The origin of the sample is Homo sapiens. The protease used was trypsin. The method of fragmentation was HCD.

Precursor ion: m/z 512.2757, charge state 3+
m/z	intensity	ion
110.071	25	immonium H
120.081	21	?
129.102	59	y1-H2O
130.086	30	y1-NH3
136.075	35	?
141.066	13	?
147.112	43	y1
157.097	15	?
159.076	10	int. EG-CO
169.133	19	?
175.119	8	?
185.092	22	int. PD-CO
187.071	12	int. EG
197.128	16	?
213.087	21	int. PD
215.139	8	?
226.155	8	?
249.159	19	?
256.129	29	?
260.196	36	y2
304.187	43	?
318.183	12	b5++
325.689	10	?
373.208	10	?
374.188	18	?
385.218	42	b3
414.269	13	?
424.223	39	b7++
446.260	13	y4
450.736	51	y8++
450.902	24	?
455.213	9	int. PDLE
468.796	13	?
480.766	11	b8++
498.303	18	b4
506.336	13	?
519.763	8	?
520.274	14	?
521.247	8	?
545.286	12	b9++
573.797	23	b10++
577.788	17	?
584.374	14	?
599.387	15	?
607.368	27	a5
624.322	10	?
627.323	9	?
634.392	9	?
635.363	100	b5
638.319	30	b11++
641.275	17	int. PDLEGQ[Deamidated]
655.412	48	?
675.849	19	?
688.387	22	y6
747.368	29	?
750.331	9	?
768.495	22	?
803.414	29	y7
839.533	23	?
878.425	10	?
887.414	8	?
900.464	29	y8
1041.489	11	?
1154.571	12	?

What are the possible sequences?
LRDLHPDLEGQ[Deamidated]LK [almost certain]